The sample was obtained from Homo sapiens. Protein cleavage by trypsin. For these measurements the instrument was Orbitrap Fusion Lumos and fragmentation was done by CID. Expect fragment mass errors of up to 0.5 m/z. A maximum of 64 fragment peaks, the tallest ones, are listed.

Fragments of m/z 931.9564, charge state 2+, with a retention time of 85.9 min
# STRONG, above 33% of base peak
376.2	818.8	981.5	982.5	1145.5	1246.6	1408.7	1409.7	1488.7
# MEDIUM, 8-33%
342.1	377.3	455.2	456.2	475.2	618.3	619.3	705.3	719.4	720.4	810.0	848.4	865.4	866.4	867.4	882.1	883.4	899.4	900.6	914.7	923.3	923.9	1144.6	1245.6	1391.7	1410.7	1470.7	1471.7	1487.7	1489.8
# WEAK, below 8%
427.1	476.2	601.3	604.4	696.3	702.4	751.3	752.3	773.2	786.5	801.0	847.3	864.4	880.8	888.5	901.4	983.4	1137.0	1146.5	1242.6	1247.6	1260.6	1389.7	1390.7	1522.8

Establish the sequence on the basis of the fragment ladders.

For precursor m/z 931.9564 and charge 2+: neutral mass 1861.898 Da.

Series: y; read from: C-terminus; start: water plus a proton (19.018):
y1 376.2: +357.2 = K(+229.16)
y2 475.2: +99.0 = V
y3 604.4: +129.2 = E
y4 751.3: +146.9 = maybe F, or M(+15.99)
y5 866.4: +115.1 = D
y6 981.5: +115.1 = D
y7 1144.6: +163.1 = Y
y8 1245.6: +101.0 = T
y9 1408.7: +163.1 = Y
From the end of the y ladder to the whole peptide (MH+): 454.2 = possibly K(+229.16) + P (order not shown)

b ions: N-terminus first, starting mass one proton (1.007):
b(n) 342.1: +341.1 = unidentified residues
b(n) 455.2: +113.1 = L/I
b(n) 618.3: +163.1 = Y
b(n) 719.4: +101.1 = T
b(n) 1487.7: +768.3 = unidentified residues
What is left from the last b ion to MH+ less water: 357.2 = K(+229.16)

These steps get as far as [341.1]LYTYDD[146.9]EVK(+229.16), leaving the gaps open. L = Leu or Ile.

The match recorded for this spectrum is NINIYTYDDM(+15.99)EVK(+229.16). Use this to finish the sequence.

The gap of 341.1 is NIN, calculated 341.170.
The gap of 146.9 is M(+15.99), calculated 147.035.
The whole peptide comes to 1861.897 Da, against 1861.898 measured.

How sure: very strong, 99%
Ions assigned:
y1 376.2
y6 981.5
y11(2+) 818.8
y9 1408.7
y8 1245.6
y7 1144.6
y5 866.4
b4 455.2
b5 618.3
y9(2+) 705.3
y5 M+1 867.4
b7-NH3 865.4
b12 1487.7
b6 719.4
y2 475.2
y9-NH3 1391.7
y1 M+1 377.3
y5-H2O 848.4
b3 342.1
b5 M+1 619.3
b7-H2O 864.4
y4 751.3
y3 604.4
b6-NH3 702.4
y9-H2O 1390.7
a4 427.1
b5-NH3 601.3